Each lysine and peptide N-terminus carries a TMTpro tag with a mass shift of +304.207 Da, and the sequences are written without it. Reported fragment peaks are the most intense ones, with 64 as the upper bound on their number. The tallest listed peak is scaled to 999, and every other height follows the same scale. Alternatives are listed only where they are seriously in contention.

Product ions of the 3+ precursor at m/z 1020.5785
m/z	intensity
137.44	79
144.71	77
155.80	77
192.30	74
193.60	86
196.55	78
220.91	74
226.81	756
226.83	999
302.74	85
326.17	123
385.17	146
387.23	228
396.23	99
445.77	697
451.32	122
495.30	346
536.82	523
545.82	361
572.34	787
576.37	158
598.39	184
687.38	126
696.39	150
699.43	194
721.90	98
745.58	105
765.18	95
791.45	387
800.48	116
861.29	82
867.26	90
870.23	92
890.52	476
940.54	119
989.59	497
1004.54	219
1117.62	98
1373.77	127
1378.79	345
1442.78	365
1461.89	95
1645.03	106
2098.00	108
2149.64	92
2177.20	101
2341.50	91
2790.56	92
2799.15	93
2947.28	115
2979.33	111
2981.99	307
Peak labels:
451.32  y(1)
598.39  y(2)
699.43  y(3)
800.48  y(4)
1004.54  y(6)
1117.62  y(7)
1442.78  y(10)
721.90  y(10)(2+)
576.37  b(3)
791.45  b(5)
890.52  b(6)
989.59  b(7)
940.54  y(6)-CH4SO
1378.79  y(10)-CH4SO
1373.77  b(11)-H2O
326.17  internal PID
Possible identities: {"SAISQVVTAETLLPIDLGM(ox)TTFK": "firm"}
Mods: oxidation on M19 | Molecular formula: C125[13C]14H233N27[15N]4O42S | Explained intensity: 32% | Bonds covered: 11 of 22 | Protein match: ATP synthase gamma chain (atpG, Q6MGM6) | Position in protein: 177-199 | Protein's organism: Bdellovibrio bacteriovorus | Measured neutral mass: 3058.714 Da | Order taken from the database: S1-I3, S4-Q5, T8-L13, P14-D16, G18-M19

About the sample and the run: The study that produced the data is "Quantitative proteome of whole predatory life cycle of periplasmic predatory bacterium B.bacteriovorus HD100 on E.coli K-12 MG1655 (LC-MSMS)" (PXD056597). The analysed material came from Bdellovibrio bacteriovorus HD100. Sample details: strain: HD100 and K-12 MG1655; material: cell pellet; genotype: wild type; medium: Ca/HEPES buffer. enzyme=trypsin. The mass spectrometer was Orbitrap Fusion Lumos.